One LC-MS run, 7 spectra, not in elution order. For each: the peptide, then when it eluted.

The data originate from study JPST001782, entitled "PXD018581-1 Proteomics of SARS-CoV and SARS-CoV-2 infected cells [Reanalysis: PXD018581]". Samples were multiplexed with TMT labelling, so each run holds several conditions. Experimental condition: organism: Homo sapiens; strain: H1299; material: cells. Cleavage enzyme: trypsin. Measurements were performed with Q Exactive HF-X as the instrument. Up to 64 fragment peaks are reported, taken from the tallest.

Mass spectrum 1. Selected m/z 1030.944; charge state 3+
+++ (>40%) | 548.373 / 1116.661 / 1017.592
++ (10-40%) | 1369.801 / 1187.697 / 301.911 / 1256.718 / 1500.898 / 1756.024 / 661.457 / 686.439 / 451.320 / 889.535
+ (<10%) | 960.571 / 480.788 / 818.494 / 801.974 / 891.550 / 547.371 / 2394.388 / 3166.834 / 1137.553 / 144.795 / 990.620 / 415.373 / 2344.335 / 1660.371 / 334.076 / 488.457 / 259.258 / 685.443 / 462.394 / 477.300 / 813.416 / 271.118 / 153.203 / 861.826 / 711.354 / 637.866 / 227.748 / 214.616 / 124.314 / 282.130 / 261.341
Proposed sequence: [+304.2071]-TALLDAAGVASLLTTAEVVVTEIPK[+304.2071]
Match confidence: 99%
Runners-up: n/a
Peak identities:
| m/z | ion |
|---|---|
| 548.373 | y2 |
| 1116.661 | b9 |
| 1017.592 | b8 |
| 1369.801 | b12-H2O |
| 1187.697 | b10 |
| 1256.718 | b11-H2O |
| 1500.898 | b13 |
| 1756.024 | b16-H2O |
| 661.457 | y3 |
| 451.320 | y1 |
| 889.535 | b6 |
| 960.571 | b7 |
| 818.494 | b5 |
| 891.550 | y5 |
| 990.620 | y6 |
| 477.300 | b2 |
Recorded at 107.5 min

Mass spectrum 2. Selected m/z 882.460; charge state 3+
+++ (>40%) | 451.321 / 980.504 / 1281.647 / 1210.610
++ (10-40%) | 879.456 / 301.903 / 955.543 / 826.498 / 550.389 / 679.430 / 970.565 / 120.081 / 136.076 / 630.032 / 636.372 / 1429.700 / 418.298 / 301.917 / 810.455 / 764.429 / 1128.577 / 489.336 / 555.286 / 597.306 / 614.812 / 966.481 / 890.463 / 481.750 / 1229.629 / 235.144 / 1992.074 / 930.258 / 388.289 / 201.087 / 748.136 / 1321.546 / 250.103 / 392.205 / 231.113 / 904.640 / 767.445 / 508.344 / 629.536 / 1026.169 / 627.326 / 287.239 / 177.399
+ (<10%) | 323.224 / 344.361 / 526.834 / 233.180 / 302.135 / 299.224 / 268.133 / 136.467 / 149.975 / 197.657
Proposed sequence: [+304.2071]-LAM[+15.9949]AGDTFTAEYVEFEVK[+304.2071]
Match confidence: 99%
Runners-up: n/a
Peak identities:
| m/z | ion |
|---|---|
| 451.321 | y1 |
| 980.504 | b7 |
| 1281.647 | b10-H2O |
| 1210.610 | b9-H2O |
| 879.456 | b6 |
| 955.543 | y5 |
| 826.498 | y4 |
| 550.389 | y2 |
| 679.430 | y3 |
| 120.081 | immonium F |
| 136.076 | immonium Y |
| 636.372 | b3 |
| 418.298 | b1 |
| 764.429 | b5 |
| 489.336 | b2 |
| 201.087 | int. AE |
| 302.135 | int. TAE |
Recorded at 88.4 min

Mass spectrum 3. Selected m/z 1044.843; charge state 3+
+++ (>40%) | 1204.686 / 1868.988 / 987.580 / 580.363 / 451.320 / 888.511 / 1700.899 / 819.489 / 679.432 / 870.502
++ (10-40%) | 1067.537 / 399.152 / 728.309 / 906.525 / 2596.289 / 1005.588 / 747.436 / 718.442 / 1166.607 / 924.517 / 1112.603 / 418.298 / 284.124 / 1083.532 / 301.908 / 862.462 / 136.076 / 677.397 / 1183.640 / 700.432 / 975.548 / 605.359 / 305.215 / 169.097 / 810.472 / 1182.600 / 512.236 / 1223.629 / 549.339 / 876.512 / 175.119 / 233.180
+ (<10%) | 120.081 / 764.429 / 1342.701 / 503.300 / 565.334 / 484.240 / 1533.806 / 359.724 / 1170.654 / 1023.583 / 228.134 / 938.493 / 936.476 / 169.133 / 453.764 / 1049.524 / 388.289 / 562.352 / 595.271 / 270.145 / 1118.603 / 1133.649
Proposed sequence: [+304.2071]-IMQSSSEVGYDAM[+15.9949]AGDFVNMVEK[+304.2071]
Match confidence: 99%
Runners-up: n/a
Peak identities:
| m/z | ion |
|---|---|
| 580.363 | y2 |
| 451.320 | y1 |
| 679.432 | y3 |
| 1067.537 | b7 |
| 1166.607 | b8 |
| 924.517 | y5 |
| 418.298 | b1 |
| 136.076 | immonium Y |
| 677.397 | b3 |
| 305.215 | intact tag |
| 810.472 | y4 |
| 1223.629 | b9 |
| 549.339 | b2 |
| 120.081 | immonium F |
| 764.429 | b4 |
| 1342.701 | y9 |
| 1170.654 | y7 |
| 1023.583 | y6 |
| 938.493 | b6 |
| 1049.524 | b7-H2O |
| 562.352 | y2-H2O |
Recorded at 92.3 min

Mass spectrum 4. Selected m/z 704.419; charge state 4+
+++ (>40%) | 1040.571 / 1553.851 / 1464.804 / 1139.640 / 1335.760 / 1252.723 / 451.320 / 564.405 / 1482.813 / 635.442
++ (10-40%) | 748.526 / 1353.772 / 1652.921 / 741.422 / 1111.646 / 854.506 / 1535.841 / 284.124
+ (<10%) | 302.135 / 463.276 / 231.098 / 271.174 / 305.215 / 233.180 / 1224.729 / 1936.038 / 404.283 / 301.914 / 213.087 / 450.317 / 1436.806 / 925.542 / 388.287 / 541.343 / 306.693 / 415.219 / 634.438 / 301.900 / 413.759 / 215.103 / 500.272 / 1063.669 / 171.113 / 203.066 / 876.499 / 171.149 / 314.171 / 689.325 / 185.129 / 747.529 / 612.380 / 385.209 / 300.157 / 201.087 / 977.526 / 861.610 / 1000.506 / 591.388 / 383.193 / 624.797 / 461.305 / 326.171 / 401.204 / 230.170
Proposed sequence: [+304.2071]-VHAELADVLTEAVVDSILAIK[+304.2071]
Match confidence: 99%
Runners-up: n/a
Peak identities:
| m/z | ion |
|---|---|
| 1040.571 | b7 |
| 1553.851 | b12 |
| 1464.804 | b11-H2O |
| 1139.640 | b8 |
| 1335.760 | b10-H2O |
| 1252.723 | b9 |
| 451.320 | y1 |
| 564.405 | y2 |
| 1482.813 | b11 |
| 635.442 | y3 |
| 748.526 | y4 |
| 1353.772 | b10 |
| 1652.921 | b13 |
| 741.422 | b4 |
| 1111.646 | a8 |
| 854.506 | b5 |
| 1535.841 | b12-H2O |
| 284.124 | int. TEA-H2O |
| 302.135 | int. TEA |
| 463.276 | b6^2+ |
| 231.098 | int. TE |
| 271.174 | b2^2+ |
| 305.215 | intact tag |
| 1224.729 | a9 |
| 1936.038 | b16-H2O |
| 404.283 | b1 |
| 213.087 | int. TE-H2O |
| 925.542 | b6 |
| 541.343 | b2 |
| 306.693 | b3^2+ |
| 415.219 | int. LTEA |
| 215.103 | int. DV |
| 1063.669 | y7 |
| 171.113 | int. AV |
| 203.066 | int. DS |
| 876.499 | b14^2+ |
| 314.171 | int. AEL |
| 185.129 | int. LA |
| 612.380 | b3 |
| 385.209 | int. AELA |
| 300.157 | int. LAD |
| 201.087 | int. AE |
| 977.526 | b16^2+ |
| 861.610 | y5 |
| 401.204 | int. TEAV |
Recorded at 99.2 min

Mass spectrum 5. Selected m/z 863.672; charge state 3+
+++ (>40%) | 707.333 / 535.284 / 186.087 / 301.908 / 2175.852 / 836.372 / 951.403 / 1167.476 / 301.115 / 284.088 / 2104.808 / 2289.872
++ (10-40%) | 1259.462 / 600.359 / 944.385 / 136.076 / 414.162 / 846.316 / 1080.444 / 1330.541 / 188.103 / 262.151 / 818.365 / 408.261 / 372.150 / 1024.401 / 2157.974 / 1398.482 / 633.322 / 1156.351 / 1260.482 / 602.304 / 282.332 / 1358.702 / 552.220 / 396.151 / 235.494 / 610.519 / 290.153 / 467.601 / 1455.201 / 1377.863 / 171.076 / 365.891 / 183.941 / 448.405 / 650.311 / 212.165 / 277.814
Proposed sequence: [+42.0106]-AGQDAGC[+57.0215]GRGGDDYSEDEGDSSVSR
Match confidence: 99%
Runners-up: n/a
Peak identities:
| m/z | ion |
|---|---|
| 707.333 | y7 |
| 535.284 | y5 |
| 186.087 | int. GQ |
| 2175.852 | y21 |
| 836.372 | y8 |
| 951.403 | y9 |
| 1167.476 | y11 |
| 301.115 | int. GQD |
| 2104.808 | y20 |
| 1259.462 | b13 |
| 944.385 | y18^2+ |
| 136.076 | immonium Y |
| 414.162 | b4 |
| 1080.444 | y10 |
| 1330.541 | y12 |
| 262.151 | y2 |
| 818.365 | y8-H2O |
| 372.150 | int. GQDA |
| 1024.401 | y19^2+ |
| 396.151 | b4-H2O |
| 171.076 | b2 |
| 650.311 | y6 |
Recorded at 24.7 min

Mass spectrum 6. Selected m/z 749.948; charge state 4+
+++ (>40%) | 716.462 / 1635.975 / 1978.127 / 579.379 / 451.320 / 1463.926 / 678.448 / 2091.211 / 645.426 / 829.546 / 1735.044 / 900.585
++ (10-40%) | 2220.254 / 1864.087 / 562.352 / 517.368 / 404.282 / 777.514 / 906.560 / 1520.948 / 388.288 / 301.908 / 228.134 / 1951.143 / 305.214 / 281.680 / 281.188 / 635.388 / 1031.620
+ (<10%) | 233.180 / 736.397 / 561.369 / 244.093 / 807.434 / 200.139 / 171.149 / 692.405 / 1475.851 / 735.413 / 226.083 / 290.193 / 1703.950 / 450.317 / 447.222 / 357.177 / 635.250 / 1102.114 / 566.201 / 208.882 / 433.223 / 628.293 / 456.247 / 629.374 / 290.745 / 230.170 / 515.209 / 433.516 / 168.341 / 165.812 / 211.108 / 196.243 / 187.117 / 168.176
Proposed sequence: [+304.2071]-VIQALAMK[+304.2071]GDVENIEVVQK[+304.2071]
Match confidence: 99%
Runners-up: n/a
Peak identities:
| m/z | ion |
|---|---|
| 716.462 | b4 |
| 1635.975 | b10 |
| 1978.127 | b13 |
| 579.379 | y2 |
| 451.320 | y1 |
| 1463.926 | b8 |
| 678.448 | y3 |
| 2091.211 | b14 |
| 645.426 | b3 |
| 829.546 | b5 |
| 1735.044 | b11 |
| 900.585 | b6 |
| 2220.254 | b15 |
| 1864.087 | b12 |
| 562.352 | y2-NH3 |
| 517.368 | b2 |
| 404.282 | b1 |
| 777.514 | y4 |
| 906.560 | y5 |
| 1520.948 | b9 |
| 228.134 | int. NI |
| 305.214 | intact tag |
| 281.680 | y2-NH3^2+ |
| 635.388 | int. AMK[+304.2071] |
| 1031.620 | b7 |
| 736.397 | int. MK[+304.2071]GD |
| 561.369 | y2-H2O |
| 244.093 | int. EN |
| 200.139 | int. NI-CO |
| 692.405 | int. AMK[+304.2071]G |
| 226.083 | int. EN-H2O |
| 290.193 | y2^2+ |
| 357.177 | int. ENI |
| 1102.114 | b15-NH3^2+ |
| 456.247 | int. VENI |
Recorded at 87.0 min

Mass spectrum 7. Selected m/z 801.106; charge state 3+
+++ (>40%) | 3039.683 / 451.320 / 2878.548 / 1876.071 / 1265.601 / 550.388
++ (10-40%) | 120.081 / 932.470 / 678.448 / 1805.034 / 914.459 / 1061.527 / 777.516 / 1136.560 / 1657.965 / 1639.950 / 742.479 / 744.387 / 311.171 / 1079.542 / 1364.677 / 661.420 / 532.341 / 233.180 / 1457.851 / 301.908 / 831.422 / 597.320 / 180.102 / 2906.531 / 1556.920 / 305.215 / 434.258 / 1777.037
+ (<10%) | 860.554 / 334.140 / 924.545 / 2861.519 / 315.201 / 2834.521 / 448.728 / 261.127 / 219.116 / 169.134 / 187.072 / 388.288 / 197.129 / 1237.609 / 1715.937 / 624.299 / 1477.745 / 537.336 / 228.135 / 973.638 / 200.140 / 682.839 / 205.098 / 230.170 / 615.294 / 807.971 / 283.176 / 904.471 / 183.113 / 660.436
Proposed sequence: [+304.2071]-EYFSTFGEVLM[+15.9949]VQVK[+304.2071]
Match confidence: 99%
Runners-up: n/a
Peak identities:
| m/z | ion |
|---|---|
| 451.320 | y1 |
| 1265.601 | b8 |
| 550.388 | y2 |
| 120.081 | immonium F |
| 932.470 | b5 |
| 678.448 | y3 |
| 914.459 | b5-H2O |
| 1061.527 | b6-H2O |
| 777.516 | y4 |
| 1136.560 | b7 |
| 744.387 | b3 |
| 1079.542 | b6 |
| 1364.677 | b9 |
| 661.420 | y3-NH3 |
| 831.422 | b4 |
| 597.320 | b2 |
| 305.215 | intact tag |
| 434.258 | b1 |
| 860.554 | y5-CH4SO |
| 334.140 | int. FGE |
| 924.545 | y5 |
| 261.127 | int. LM[+15.9949] |
| 187.072 | int. GE |
| 1237.609 | a8 |
| 1477.745 | b10 |
| 228.135 | int. VQ |
| 973.638 | y6-CH4SO |
| 200.140 | int. VQ-CO |
| 205.098 | int. FG |
| 904.471 | a5 |
| 660.436 | y3-H2O |
Recorded at 91.9 min